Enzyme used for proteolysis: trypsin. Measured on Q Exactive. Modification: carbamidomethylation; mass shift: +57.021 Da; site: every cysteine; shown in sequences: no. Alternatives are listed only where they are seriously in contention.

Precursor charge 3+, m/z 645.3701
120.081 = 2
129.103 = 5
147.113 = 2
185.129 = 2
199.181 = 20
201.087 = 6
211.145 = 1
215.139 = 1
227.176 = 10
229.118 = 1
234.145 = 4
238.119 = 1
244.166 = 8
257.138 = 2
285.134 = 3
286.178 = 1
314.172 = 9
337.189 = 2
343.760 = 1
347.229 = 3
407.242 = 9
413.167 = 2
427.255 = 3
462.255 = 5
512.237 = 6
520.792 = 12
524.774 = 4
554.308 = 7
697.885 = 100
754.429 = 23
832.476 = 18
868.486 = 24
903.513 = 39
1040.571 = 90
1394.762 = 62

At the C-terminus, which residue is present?
It is lysine (K).

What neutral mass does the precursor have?
1933.088 Da, which is the difference m/z − 1.00728 multiplied by 3.

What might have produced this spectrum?
LLAELPASVHALTGVDLSK [0.99]

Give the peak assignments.
y1-H2O+: 129.103
y1+: 147.113
internal LA: 185.129
a2+: 199.181
internal AE: 201.087
internal LP: 211.145
internal LT: 215.139
b2+: 227.176
internal DL: 229.118
y2+: 234.145
internal ALT: 286.178
internal LAE: 314.172
y3+: 347.229
b4+: 427.255
y4+: 462.255
y10++: 520.792
y14++: 697.885
y15++: 754.429
y8+: 832.476
y9+: 903.513
y10+: 1040.571
y14+: 1394.762

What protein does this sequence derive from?
Flotillin-2 (FLOT2, Q14254), residues 398 to 416.

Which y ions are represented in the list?
y1, y2, y3, y4, y8, y9, y10, y14 and y15.

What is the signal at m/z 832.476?
The ion at m/z 832.476 is y8+, corresponding to the last 8 residues (LTGVDLSK), charge 1+.